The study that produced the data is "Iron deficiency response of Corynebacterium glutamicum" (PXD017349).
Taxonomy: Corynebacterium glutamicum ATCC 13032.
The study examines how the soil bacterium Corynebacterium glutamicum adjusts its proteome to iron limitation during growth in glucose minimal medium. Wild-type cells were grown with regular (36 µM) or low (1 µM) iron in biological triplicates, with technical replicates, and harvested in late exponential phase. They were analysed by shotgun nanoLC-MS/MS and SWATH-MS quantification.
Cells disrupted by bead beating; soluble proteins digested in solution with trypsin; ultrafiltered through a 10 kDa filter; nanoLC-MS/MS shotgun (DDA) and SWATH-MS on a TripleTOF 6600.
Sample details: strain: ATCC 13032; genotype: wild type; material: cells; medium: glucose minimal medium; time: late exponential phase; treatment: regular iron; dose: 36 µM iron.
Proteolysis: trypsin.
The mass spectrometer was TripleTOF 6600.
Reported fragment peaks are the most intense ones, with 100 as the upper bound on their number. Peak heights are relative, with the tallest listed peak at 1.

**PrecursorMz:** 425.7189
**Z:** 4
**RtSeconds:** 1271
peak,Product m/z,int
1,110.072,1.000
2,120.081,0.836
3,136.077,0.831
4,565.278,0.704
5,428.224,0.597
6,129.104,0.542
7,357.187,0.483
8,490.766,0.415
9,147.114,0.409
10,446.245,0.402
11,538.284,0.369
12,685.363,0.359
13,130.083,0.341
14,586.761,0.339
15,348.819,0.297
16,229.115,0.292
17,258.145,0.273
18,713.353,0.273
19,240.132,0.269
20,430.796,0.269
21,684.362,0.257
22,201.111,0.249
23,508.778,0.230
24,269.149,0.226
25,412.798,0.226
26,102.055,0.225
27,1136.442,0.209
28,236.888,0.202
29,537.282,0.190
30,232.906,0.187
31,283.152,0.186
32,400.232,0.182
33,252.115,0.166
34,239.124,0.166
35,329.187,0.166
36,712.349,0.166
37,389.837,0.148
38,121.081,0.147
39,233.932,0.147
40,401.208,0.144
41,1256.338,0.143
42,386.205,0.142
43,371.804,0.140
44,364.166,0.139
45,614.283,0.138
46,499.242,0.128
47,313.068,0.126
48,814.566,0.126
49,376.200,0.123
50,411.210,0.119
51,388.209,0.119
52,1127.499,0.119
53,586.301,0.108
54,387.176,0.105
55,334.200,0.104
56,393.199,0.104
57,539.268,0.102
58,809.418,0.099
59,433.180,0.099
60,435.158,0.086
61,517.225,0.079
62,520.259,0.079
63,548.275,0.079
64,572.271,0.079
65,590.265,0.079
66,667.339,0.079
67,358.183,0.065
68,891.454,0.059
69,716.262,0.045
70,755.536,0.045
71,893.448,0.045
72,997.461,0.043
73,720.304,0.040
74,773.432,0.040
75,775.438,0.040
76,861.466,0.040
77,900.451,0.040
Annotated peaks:
- y1, 147.114
- y8, 891.454
- b3, 357.187
- b4, 428.224
- b5, 565.278
- b6, 712.349
- b7, 809.418
- b9, 997.461
- b9++, 499.242
- y2-H2O, 258.145
- a3, 329.187
- a4, 400.232
- GEKA internal, 386.205
- immonium E, 102.055
- immonium H, 110.072
- immonium F, 120.081
First choice: RAEAHFPMGEKAVEK (99%)
PTMs: none; Explained intensity: 33%; Source protein: Detergent sensitivity rescuer dtsR1 (Cgl0708, Q8NSG7); Location: 30-44; Residues the ladder does not order: R1-E3, M8-G9, E10-E14